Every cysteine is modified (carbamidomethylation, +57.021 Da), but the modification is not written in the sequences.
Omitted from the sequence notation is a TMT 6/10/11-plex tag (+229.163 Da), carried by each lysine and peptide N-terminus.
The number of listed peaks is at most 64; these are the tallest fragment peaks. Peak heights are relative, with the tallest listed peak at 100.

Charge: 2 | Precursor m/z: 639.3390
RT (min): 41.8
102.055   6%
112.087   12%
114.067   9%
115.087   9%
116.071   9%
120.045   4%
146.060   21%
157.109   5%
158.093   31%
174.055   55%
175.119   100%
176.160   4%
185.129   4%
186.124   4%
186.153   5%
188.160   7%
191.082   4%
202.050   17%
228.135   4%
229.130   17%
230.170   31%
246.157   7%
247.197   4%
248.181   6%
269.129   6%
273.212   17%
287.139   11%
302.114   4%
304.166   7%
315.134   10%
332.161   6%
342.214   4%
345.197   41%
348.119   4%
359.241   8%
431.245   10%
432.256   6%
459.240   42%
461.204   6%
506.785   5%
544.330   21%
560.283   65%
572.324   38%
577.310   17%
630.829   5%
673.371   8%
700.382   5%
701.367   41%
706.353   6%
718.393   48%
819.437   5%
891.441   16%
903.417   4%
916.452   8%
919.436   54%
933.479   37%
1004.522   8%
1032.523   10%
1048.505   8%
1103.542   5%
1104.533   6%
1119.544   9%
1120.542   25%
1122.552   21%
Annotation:
175.12 y1+
560.28 y4-NH3+
919.44 b5+
459.24 b2+
345.20 b1+
701.37 b4+
572.32 b3+
933.48 y7+
230.17 whole tag
158.09 y1-NH3+
544.33 a3+
229.13 y2-NH3+
577.31 y4+
891.44 a5+
112.09 R-NH3 immonium
431.25 a2+
1032.52 b6+
916.45 y7-NH3+
359.24 y3+
673.37 a4+
1004.52 a6+
246.16 y2+
304.17 internal-W(+31.99)L-CO
102.06 E immonium
706.35 y5+
461.20 internal-LEW(+31.99)
332.16 internal-W(+31.99)L
630.83 parent-NH3++
157.11 y1-H2O+
819.44 y6+
348.12 internal-EW(+31.99)
185.13 internal-LA
228.14 internal-NL
342.21 y3-NH3+
Proposed peptides:
1) DNLEW(+31.99)LAR [probable]
PTMs: dioxidation on W5 | Calculated mass: 1276.6615 Da | Explained intensity: 66% | Backbone bonds with an ion: 7 of 7 | Protein: 26S proteasome non-ATPase regulatory subunit 1 (Psmd1, Q3TXS7) | Protein's organism: Mus musculus | Stretches of unproven order: none

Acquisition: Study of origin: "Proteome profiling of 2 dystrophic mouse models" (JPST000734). The analysed material came from Mus musculus. Proteolysis was carried out with trypsin. Spectra from Q Exactive, fragmentation method HCD.